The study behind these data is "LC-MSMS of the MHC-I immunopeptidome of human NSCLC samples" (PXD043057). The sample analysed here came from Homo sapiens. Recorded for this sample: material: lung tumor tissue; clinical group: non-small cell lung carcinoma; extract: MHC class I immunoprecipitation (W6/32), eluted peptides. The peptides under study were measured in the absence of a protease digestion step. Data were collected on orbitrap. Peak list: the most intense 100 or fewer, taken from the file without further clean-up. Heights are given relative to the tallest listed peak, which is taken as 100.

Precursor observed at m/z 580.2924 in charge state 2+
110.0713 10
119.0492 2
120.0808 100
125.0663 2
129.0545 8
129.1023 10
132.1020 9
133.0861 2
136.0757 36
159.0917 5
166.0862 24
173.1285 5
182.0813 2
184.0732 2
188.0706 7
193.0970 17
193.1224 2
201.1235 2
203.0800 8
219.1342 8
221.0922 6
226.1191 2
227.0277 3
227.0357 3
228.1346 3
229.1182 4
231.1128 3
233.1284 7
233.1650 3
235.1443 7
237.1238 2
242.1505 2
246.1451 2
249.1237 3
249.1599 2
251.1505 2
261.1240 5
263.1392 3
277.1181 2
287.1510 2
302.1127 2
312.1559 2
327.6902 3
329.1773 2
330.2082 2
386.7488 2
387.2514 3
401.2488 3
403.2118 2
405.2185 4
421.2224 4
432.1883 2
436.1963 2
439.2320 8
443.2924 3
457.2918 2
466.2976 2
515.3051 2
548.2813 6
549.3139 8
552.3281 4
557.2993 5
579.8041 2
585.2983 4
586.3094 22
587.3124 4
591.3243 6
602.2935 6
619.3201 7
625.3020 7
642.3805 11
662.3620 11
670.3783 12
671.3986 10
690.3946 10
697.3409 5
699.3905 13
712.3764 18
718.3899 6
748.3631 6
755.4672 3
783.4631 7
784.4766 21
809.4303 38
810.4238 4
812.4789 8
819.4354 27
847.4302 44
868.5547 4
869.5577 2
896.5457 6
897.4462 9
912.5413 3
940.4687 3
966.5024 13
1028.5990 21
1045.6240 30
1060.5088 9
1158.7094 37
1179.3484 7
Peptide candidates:
- VYERAVEFF [99%]
Chemical formula: C56H78N12O15; Mass error: -0.6 ppm; Matched intensity: 35%; Bonds covered: 7 of 8; From protein: Crooked neck-like protein 1 (CRNKL1, Q9BZJ0); Position in protein: 398-406; Precursor neutral mass: 1158.570 Da
Assigned peaks: imm F = 120.0808 | imm Y = 136.0757 | y1 = 166.0862 | a2 = 235.1443 | b2 = 263.1392 | b4 = 548.2813 | a5 = 591.3243 | b5-NH3 = 602.2935 | b5 = 619.3201 | a6 = 690.3946 | b6 = 718.3899 | a7 = 819.4354 | b7 = 847.4302 | y7 = 897.4462 | y8 = 1060.5088
Further peaks fit a co-eluting peptide: GYMPYLNRF (2+, m/z 580.78): b2 = 221.0922 | y4 = 549.3139 | y5 = 712.3764 | y6 = 809.4303 | y7 = 940.4687